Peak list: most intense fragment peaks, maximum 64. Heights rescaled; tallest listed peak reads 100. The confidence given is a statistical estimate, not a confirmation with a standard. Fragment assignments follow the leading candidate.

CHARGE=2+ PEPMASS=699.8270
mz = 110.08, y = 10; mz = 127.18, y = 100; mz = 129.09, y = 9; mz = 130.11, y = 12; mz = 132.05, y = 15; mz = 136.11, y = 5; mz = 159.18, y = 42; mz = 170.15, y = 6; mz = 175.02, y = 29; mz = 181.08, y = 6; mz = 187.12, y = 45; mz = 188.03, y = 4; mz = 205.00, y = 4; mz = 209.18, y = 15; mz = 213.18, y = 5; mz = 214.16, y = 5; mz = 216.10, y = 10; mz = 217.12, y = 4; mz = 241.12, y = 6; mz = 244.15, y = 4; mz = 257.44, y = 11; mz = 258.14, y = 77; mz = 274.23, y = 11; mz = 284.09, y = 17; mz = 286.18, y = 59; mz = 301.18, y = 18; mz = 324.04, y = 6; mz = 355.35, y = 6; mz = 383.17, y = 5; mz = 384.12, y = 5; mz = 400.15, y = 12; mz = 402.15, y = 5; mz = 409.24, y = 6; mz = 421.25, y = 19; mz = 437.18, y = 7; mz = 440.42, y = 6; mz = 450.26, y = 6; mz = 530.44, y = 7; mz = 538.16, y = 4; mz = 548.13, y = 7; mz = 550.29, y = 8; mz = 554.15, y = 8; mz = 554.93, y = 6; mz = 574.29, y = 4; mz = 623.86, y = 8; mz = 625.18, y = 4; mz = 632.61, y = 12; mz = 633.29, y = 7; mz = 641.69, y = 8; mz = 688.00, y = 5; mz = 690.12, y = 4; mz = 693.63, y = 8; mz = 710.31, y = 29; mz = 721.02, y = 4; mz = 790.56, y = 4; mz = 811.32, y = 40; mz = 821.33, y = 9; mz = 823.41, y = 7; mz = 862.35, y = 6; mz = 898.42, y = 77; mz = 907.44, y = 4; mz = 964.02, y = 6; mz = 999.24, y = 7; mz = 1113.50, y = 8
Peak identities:
175.02,y1
274.23,y2
421.25,y3
550.29,y4
710.31,y5
811.32,y6
898.42,y7
1113.50,y9
286.18,b2
400.15,b3
383.17,b3-NH3
258.14,a2
821.33,a7
159.18,imm. W
Candidates, best first:
1) VWNTSTC[+57.0215]EFVR (secure, 99%)
Modifications: carbamidomethylation on C7
Elemental formula: C61H91N17O19S
Monoisotopic mass: 1397.6398 Da
Error: -0.2 ppm
Intensity explained: 47%
Backbone bonds with an ion: 9 of 10
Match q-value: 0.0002
Observed mass: 1397.639 Da

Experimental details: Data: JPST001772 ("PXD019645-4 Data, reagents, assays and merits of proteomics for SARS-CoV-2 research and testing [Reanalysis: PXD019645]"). The enzyme used for digestion was trypsin. Source instrument: Orbitrap Fusion Lumos. Fragment m/z values are accurate only to about 0.5.